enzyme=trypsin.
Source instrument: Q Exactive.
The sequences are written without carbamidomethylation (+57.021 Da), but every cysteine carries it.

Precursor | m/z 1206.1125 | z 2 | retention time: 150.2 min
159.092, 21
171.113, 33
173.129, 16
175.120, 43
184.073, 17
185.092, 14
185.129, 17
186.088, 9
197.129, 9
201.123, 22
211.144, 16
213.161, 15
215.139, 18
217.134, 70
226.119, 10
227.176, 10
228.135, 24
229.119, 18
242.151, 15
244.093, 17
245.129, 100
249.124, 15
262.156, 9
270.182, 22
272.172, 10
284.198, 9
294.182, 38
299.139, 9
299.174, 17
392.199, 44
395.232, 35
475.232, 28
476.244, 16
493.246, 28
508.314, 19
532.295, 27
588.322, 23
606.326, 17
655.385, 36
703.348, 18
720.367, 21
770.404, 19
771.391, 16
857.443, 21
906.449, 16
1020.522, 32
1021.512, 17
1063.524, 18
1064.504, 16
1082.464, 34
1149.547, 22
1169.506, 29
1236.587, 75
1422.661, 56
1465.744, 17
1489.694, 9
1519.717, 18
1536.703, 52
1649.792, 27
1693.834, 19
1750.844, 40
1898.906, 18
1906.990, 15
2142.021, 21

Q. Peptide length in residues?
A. Its length is 20 residues.

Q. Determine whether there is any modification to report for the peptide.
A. Modifications to report: none.

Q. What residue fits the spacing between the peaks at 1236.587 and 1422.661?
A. The gap equals 186.074 and corresponds to tryptophan (W), which has a residue mass of 186.079.

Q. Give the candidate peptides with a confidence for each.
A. GLVPFFTLNWSEYSDFLTFK, probability 98%

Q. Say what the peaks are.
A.
1236.587  y10
1422.661  y11
1536.703  y12
392.199  int PFF
1750.844  y14
294.182  y2
655.385  y5
395.232  y3
171.113  b2
493.246  int PFFT
1649.792  y13
1149.547  y9
270.182  b3
2142.021  y17
159.092  imm. W
857.443  y7
770.404  y6
508.314  y4
606.326  int PFFTL

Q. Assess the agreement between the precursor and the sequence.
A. Taking 1206.1015 as the calculated m/z, the error equals +9.1 ppm.